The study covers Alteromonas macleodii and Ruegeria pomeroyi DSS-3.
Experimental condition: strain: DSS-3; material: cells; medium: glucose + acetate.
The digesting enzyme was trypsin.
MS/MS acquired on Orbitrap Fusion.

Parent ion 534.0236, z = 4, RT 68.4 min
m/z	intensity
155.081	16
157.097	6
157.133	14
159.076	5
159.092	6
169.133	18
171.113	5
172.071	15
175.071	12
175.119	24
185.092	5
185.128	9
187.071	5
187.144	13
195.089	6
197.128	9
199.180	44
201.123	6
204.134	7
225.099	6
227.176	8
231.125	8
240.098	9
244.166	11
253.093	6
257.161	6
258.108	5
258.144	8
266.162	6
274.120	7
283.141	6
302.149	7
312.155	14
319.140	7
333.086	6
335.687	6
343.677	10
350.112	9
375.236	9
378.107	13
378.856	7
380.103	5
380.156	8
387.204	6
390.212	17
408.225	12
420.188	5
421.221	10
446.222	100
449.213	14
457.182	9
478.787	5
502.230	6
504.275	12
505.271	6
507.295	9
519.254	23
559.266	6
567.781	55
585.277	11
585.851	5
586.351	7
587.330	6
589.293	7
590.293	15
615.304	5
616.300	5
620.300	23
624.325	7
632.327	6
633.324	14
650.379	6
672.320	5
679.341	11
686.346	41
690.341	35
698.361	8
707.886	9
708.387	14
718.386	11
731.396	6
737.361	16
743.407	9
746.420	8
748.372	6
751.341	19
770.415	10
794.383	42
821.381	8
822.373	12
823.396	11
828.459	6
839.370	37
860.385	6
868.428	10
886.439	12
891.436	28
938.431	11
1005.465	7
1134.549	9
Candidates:
  KHGFDLSTLPVDHPGQEQK	very strong
Mods: none; Elemental formula: C94H145N27O30; Explained intensity: 23%; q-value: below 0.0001; Protein: Branched-chain amino acid ABC transporter, periplasmic branched-chain amino acid binding protein, putative (SPO3291, Q5LNC1); Residues: 189-207; Neutral mass: 2132.065 Da
Fragment matches: y2-H2O+ 257.161, y2-NH3+ 258.144, b2+ 266.162, int PGQ 283.141, int PVD 312.155, y6++ 343.677, y10+++ 378.856, int PVDH 449.213, int HGFD 457.182, y9++ 519.254, y10-NH3++ 559.266, y10++ 567.781, b5+ 585.277, y5+ 589.293, y11++ 624.325, y6+ 686.346, b6+ 698.361, b8-H2O+ 868.428, b8+ 886.439, y8+ 938.431, y10+ 1134.549